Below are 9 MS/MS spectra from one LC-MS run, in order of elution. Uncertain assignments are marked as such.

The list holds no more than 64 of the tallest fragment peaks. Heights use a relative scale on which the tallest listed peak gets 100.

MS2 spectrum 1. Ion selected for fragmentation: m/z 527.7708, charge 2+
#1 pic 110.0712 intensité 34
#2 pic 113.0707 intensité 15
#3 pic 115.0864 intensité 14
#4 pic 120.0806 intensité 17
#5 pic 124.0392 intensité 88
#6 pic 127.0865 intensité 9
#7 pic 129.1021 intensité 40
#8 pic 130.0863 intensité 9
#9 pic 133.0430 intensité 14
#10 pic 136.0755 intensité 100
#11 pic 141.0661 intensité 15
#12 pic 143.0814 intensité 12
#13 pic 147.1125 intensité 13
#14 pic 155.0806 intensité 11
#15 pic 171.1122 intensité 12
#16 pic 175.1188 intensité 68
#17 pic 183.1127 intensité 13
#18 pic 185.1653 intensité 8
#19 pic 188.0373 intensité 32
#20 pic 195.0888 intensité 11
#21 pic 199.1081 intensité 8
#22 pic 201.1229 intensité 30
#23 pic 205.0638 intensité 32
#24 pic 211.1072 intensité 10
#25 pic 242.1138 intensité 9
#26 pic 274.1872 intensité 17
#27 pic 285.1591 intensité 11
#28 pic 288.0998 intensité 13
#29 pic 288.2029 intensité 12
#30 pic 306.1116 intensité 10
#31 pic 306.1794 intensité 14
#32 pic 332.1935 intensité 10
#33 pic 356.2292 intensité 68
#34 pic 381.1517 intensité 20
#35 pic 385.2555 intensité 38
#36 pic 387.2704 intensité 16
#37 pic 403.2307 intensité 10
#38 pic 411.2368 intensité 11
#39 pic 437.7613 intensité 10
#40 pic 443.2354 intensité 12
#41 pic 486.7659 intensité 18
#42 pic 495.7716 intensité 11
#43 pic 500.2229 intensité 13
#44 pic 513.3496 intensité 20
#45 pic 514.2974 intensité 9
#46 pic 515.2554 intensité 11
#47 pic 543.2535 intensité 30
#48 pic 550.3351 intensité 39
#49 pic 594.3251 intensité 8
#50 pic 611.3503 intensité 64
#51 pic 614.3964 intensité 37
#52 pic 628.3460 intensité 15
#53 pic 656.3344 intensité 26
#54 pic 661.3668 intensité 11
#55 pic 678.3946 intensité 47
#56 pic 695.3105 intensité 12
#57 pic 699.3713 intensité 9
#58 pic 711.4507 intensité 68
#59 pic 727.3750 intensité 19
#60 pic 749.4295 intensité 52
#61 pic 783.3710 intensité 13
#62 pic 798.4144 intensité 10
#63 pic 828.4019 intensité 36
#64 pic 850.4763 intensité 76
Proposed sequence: GM[Oxidation]TAQYLVR
How sure: 0.99
Runners-up: -
Share of listed intensity explained: 33%
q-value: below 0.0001
Organism: Cupriavidus metallidurans
Peak identities:
- imm Y, 136.08
- y7, 850.48
- y1, 175.12
- y6, 749.43
- y5, 678.39
- y4, 550.34
- b2, 205.06
- y2, 274.19
- y3, 387.27
- b2-CH4SO, 141.07
- b3-H2O, 288.10
- prec-CH4SO^2, 495.77
- y5-NH3, 661.37
- b3, 306.11
- b3-CH4SO, 242.11

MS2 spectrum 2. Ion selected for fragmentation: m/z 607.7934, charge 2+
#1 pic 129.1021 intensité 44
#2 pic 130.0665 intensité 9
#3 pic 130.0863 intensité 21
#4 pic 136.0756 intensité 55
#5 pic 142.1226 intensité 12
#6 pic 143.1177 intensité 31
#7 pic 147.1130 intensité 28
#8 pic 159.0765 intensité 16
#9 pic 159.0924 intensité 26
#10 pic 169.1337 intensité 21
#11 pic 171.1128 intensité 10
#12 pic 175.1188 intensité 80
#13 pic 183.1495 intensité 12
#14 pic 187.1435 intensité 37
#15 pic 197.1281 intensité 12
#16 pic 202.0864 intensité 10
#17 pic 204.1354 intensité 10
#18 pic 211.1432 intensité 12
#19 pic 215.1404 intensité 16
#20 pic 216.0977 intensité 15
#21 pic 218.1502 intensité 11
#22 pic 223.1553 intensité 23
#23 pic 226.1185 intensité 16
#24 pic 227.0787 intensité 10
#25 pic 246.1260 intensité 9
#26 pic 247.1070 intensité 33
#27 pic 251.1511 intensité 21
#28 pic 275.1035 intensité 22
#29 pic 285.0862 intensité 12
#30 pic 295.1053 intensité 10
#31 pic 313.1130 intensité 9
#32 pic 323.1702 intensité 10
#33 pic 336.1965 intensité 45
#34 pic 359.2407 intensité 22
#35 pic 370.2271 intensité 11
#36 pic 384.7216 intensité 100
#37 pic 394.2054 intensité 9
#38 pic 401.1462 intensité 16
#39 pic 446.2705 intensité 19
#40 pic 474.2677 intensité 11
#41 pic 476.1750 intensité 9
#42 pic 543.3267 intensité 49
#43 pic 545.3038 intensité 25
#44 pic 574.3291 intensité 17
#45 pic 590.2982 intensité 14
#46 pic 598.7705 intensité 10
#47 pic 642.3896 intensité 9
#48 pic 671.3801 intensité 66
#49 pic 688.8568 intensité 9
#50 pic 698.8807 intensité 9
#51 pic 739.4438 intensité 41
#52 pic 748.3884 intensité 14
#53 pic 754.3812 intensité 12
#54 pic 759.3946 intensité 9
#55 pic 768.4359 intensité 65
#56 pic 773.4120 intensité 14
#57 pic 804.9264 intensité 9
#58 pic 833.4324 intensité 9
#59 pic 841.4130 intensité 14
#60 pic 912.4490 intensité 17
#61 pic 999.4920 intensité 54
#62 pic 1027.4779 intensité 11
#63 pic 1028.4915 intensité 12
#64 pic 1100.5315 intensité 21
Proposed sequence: [Gln->pyro-Glu]-QYGDPPQASIR
How sure: 0.99
Runners-up: -
Share of listed intensity explained: 37%
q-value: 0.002
Organism: Cupriavidus metallidurans
Peak identities:
- y7^2, 384.72
- y1, 175.12
- y6, 671.38
- y7, 768.44
- imm Y, 136.08
- y6^2, 336.20
- a2, 247.11
- b2, 275.10
- y4, 446.27
- y5, 574.33
- int. PPQ, 323.17
- int. PPQA, 394.21

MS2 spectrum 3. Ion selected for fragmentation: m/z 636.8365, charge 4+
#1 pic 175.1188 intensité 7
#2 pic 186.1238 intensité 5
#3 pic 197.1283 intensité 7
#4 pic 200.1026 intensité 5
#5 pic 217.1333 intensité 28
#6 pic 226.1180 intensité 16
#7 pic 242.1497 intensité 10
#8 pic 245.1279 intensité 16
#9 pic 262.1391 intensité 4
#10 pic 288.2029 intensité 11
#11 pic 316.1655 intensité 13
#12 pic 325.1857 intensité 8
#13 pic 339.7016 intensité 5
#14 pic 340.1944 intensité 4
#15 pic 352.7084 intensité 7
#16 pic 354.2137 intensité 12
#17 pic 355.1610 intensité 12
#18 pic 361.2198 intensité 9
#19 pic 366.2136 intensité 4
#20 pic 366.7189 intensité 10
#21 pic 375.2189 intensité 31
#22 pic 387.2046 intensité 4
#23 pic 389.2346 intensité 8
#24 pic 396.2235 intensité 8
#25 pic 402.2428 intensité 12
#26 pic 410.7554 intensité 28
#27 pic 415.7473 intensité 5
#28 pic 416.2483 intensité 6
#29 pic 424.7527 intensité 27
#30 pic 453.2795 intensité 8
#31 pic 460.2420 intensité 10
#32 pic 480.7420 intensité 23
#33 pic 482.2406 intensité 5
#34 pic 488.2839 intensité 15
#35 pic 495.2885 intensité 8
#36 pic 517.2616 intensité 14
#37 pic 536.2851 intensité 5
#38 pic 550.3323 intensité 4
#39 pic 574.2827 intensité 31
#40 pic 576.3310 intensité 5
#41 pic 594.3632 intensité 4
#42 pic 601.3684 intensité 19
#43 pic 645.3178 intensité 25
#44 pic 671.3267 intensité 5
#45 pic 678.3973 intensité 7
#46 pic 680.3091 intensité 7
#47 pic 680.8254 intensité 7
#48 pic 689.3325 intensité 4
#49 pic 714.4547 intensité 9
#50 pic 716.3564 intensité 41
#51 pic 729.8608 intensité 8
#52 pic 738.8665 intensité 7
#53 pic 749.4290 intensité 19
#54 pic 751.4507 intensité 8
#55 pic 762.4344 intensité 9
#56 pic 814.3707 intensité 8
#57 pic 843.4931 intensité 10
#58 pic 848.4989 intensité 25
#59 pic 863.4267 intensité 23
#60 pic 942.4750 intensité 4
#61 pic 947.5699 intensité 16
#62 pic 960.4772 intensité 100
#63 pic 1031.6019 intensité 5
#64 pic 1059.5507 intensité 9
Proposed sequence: IPNTHLVM[Oxidation]HGSSSVPQELLAEIR
How sure: 0.90
Runners-up: -
Share of listed intensity explained: 14%
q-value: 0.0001
Organism: Cupriavidus metallidurans
Peak identities:
- y5, 601.37
- y4, 488.28
- y2, 288.20
- y7, 843.49
- y6, 714.45
- b9, 1059.55
- b14-H2O^2, 729.86
- b3, 325.19
- b13-NH3^2, 680.83
- y1, 175.12
- b14^2, 738.87
- b13^2, 689.33

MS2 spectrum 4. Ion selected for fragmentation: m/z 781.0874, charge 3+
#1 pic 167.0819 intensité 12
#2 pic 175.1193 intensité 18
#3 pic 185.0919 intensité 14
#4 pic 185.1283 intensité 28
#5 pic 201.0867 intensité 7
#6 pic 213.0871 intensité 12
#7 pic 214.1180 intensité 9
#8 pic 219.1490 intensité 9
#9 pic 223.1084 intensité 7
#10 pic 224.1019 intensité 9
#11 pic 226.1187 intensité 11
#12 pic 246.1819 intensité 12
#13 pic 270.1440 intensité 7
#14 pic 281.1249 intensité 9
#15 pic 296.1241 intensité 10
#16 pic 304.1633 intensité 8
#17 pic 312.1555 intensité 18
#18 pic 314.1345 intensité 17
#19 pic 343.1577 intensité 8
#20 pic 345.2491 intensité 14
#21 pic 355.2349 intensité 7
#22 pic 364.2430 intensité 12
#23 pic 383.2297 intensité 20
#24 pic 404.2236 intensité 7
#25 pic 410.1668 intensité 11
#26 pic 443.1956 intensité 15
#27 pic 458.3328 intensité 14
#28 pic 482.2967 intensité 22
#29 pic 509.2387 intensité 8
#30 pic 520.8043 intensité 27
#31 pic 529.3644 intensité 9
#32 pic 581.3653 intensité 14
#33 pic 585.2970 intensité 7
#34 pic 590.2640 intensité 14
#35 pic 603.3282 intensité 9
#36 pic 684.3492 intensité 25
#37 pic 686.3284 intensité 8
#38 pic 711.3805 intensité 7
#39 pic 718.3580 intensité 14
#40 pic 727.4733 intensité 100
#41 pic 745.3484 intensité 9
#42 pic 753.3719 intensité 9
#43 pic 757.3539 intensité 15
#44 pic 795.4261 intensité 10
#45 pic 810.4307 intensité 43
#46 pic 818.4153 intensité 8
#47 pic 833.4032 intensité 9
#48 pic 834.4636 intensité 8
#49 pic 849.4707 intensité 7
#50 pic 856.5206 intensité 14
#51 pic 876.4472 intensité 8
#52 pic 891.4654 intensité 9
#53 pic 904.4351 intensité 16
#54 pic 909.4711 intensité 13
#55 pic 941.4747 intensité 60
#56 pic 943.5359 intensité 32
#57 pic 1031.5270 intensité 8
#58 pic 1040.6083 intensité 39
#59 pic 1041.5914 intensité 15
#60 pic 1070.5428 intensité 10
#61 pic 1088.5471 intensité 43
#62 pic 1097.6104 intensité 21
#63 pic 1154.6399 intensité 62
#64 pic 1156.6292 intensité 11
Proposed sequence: AIADKPDVMFVGGPSEPTALVVK
How sure: 0.99
Runners-up: -
Share of listed intensity explained: 70%
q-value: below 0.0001
Organism: Cupriavidus metallidurans
Peak identities:
- y7, 727.47
- y12, 1154.64
- b9, 941.47
- b10, 1088.55
- b8, 810.43
- y10, 1040.61
- y9, 943.54
- b2, 185.13
- y10^2, 520.80
- int. PTALV, 482.30
- y11, 1097.61
- int. PTAL, 383.23
- int. PDV, 312.16
- int. PSE, 314.13
- int. PDVM, 443.20
- int. PDVMF, 590.26
- int. PTALVV, 581.37
- y8, 856.52
- int. PS, 185.09
- y4, 458.33
- y3, 345.25
- y2, 246.18
- int. PS-H2O, 167.08
- int. PD, 213.09
- y7^2, 364.24
- int. PSE-H2O, 296.12
- b10-H2O, 1070.54
- y5, 529.36
- int. VGG, 214.12
- int. FVG, 304.16
- b7, 711.38
- b11-H2O^2, 585.30
- y7-H2O^2, 355.23
- int. PTA, 270.14

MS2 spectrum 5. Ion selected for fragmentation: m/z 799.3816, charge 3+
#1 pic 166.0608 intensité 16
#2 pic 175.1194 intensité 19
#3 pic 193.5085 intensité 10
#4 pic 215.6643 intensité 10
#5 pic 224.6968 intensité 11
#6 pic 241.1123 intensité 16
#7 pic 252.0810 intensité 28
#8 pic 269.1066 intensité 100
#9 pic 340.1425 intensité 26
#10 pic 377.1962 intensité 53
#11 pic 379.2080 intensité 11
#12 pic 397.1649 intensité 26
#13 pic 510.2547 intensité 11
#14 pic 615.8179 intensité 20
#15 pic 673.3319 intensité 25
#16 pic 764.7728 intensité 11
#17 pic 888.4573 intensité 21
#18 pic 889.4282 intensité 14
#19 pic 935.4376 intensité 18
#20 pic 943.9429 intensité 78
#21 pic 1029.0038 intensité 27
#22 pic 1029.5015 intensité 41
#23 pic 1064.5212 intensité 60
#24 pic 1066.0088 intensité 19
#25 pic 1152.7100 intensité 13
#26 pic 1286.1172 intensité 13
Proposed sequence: MHAGIPLTDDDRWPWLDAMR
How sure: 0.90
Runners-up: -
Share of listed intensity explained: 79%
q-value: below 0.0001
Organism: Cupriavidus metallidurans
Peak identities:
- b2, 269.11
- y15^2, 943.94
- y18^2, 1064.52
- y3, 377.20
- y17^2 13C, 1029.50
- y17^2, 1029.00
- b3, 340.14
- b4, 397.16
- y10^2, 673.33
- y7, 888.46
- y9^2, 615.82
- y1, 175.12
- y15-NH3^2, 935.44
- a2, 241.11
- int. HAGI, 379.21
- b5, 510.25

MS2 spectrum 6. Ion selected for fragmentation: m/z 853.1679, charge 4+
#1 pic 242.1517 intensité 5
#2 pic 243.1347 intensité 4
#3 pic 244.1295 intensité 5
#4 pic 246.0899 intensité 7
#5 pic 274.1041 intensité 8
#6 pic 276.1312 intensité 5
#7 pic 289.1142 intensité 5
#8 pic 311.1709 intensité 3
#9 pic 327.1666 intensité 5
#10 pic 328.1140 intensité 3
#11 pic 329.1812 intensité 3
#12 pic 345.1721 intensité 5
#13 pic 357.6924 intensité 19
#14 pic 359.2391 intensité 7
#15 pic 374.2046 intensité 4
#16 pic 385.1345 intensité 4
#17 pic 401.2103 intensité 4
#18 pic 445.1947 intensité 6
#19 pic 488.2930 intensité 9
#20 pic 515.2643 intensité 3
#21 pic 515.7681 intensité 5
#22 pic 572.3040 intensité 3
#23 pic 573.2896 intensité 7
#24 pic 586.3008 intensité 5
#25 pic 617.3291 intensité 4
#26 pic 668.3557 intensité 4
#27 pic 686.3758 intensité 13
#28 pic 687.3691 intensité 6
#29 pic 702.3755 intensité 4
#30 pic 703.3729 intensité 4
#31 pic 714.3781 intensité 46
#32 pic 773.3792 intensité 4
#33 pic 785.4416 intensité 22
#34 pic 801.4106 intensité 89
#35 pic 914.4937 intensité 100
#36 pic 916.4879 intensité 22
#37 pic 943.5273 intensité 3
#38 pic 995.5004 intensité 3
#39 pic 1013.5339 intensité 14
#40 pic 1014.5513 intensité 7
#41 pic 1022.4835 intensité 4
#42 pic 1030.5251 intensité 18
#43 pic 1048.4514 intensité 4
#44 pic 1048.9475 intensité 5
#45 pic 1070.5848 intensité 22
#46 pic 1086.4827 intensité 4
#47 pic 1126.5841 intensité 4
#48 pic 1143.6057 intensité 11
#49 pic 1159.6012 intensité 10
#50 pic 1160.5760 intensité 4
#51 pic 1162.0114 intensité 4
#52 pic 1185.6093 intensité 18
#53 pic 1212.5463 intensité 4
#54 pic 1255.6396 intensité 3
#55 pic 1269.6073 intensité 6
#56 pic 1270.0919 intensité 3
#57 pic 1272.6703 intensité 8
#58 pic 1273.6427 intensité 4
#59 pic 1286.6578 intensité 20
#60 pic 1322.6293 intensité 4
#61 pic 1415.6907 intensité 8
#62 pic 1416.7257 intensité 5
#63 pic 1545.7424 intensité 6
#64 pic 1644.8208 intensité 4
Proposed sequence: VAGTGFAVAVLTNLTQDHLDYHGTM[Oxidation]AEYEAAK
How sure: 0.60
Runners-up: something unlisted, 0.40
Peak identities:
- y18^2 13C, 1048.95
- b7-H2O, 586.30
- b8, 703.37
- y4-NH3, 401.21
- y21^2, 1212.55
- y10, 1086.48
- y20^2, 1162.01
- y18^2, 1048.45
- b6-H2O, 515.26
- b4-H2O, 311.17
- b4, 329.18
Probable co-eluting peptide: TDLDKLVMNIETDGVISPEEAIR [z=3] - y3 359.24, b4 445.19, b5 573.29, y6 714.38, b7 785.44, y7 801.41, y8 914.49, b9 1030.53, y10 1070.58, b10 1143.61, y11 1185.61, y12 1286.66, y13 1415.69, b14 1545.74, b15 1644.82

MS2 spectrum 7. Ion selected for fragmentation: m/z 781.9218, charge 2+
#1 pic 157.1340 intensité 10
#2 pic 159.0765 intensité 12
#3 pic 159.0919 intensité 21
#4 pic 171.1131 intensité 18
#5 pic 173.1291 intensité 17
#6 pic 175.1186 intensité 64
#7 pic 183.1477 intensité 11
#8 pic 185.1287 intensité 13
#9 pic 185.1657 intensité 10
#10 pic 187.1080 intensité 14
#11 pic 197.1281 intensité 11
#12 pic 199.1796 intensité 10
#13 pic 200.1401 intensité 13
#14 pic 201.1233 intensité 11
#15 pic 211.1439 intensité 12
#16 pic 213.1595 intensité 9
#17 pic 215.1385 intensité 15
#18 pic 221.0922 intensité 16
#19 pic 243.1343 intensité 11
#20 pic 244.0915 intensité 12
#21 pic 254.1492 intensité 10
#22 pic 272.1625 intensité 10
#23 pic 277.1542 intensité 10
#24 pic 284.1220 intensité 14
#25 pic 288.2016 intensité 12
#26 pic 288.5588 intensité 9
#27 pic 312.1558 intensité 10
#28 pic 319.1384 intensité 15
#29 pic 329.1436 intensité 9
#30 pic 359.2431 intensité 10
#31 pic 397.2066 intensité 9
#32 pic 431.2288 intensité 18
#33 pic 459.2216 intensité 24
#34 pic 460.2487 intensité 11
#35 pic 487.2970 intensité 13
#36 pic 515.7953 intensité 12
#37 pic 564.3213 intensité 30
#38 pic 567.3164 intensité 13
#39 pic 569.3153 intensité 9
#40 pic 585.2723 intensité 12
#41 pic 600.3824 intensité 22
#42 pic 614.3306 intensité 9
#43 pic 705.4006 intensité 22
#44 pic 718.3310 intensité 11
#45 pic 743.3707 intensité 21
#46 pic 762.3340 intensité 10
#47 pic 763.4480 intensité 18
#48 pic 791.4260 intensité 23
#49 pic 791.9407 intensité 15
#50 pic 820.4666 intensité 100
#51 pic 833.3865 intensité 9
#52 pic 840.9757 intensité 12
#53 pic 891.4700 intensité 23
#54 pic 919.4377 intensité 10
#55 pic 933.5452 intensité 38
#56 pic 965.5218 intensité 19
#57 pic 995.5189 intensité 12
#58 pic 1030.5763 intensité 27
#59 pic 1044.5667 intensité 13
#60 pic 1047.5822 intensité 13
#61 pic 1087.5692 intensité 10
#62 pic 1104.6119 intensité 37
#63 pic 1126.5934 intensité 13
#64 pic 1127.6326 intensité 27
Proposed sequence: [Gln->pyro-Glu]-QSLFGNIGYLQAIR
How sure: 0.99
Runners-up: -
Share of listed intensity explained: 43%
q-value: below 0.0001
Organism: Cupriavidus metallidurans
Peak identities:
- y7, 820.47
- y1, 175.12
- y8, 933.55
- y10, 1104.61
- y9-NH3, 1030.58
- b4, 459.22
- y5, 600.38
- b7, 743.37
- y6, 763.45
- a4, 431.23
- int. FGN, 319.14
- y4, 487.30
- y9, 1047.58
- y9-NH3^2, 515.80
- y2, 288.20
- b3, 312.16
- y3, 359.24
- y10-NH3, 1087.57

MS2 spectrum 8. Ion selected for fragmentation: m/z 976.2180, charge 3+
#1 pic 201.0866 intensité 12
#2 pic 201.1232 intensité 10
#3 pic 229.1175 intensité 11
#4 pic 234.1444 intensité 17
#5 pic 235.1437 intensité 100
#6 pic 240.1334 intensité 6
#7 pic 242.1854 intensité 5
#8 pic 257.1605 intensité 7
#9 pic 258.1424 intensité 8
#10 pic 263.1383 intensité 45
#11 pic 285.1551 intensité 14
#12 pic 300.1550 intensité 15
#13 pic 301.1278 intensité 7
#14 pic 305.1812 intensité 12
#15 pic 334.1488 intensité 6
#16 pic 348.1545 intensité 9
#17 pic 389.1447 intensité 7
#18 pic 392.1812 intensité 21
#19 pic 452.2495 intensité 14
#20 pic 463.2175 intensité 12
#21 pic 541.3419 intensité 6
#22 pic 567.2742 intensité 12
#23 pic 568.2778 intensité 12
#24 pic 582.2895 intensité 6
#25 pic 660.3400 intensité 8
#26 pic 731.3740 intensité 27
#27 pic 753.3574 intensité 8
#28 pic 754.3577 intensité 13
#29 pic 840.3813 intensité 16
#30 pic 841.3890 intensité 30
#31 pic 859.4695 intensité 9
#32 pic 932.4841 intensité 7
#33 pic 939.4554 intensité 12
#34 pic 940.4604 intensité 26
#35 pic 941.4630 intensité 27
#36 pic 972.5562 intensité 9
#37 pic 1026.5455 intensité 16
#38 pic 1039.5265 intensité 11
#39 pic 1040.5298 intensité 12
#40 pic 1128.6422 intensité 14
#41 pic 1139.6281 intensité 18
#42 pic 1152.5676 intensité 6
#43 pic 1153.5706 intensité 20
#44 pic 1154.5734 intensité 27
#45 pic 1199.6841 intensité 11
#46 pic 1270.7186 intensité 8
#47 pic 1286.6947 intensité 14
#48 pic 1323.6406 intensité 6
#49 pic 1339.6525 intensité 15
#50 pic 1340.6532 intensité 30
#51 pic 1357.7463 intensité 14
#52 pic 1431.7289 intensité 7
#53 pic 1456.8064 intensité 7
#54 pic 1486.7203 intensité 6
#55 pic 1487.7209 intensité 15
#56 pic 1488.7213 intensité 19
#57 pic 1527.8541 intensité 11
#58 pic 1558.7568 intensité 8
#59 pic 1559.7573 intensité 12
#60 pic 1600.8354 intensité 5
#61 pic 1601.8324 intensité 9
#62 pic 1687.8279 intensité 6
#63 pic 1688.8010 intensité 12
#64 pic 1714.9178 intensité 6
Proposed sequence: KLAEVIEGADIFLGLSAAGVLKPEMVQK
How sure: 0.99
Runners-up: -
Share of listed intensity explained: 20%
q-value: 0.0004
Organism: Cupriavidus metallidurans
Peak identities:
- y6, 731.37
- b11, 1139.63
- b10, 1026.55
- y10, 1128.64
- y13, 1357.75
- b12, 1286.69
- y15, 1527.85
- y11, 1199.68
- y7, 859.47
- y8, 972.56
- y12, 1270.72
- y2-NH3, 258.14
- y2-H2O, 257.16
- b14, 1456.81
- b2, 242.19

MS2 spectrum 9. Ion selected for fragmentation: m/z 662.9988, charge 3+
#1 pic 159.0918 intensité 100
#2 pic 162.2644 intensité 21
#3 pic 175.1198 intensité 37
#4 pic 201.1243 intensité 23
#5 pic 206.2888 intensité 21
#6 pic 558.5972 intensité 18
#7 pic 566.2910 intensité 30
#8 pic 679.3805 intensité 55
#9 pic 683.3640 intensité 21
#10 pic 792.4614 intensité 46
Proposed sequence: IYDINMMGAWLIEVYR
How sure: 0.90
Runners-up: -
Share of listed intensity explained: 72%
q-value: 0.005
Organism: Cupriavidus metallidurans
Peak identities:
- imm W, 159.09
- y5, 679.38
- y6, 792.46
- y1, 175.12
- y4, 566.29

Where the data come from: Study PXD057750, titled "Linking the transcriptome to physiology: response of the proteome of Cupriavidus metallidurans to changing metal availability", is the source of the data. The biological material was derived from Cupriavidus metallidurans CH34. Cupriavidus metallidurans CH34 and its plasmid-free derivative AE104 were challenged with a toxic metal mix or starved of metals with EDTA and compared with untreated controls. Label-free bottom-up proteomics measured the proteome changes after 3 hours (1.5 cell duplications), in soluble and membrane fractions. Sample details: medium: Tris-buffered mineral salt medium with sodium gluconate. Proteolysis: trypsin. The instrument was Orbitrap Exploris 480, and the fragmentation method was HCD.